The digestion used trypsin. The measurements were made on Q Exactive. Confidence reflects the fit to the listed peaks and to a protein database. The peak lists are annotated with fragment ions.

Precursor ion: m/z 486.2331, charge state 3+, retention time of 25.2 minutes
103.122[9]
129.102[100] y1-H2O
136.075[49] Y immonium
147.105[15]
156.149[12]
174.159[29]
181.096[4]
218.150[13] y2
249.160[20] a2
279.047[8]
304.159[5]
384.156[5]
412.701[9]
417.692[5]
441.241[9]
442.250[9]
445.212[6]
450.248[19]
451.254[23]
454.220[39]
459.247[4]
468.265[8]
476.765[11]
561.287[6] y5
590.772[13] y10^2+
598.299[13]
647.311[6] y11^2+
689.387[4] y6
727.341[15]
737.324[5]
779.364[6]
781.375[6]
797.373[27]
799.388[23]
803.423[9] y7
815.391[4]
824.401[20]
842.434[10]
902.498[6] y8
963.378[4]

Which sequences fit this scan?
YLC(+45.99)EVNKVEDAK, 0.99

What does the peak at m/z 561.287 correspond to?
The peak at m/z 561.287 is y5: the last 5 residues (VEDAK), charge 1+.

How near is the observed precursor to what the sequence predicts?
The m/z should be 486.2319 in theory, so the error is +2.5 ppm.

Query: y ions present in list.
y2, y5, y6, y7, y8, y10 and y11.

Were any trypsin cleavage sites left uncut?
After K7; 1 in total.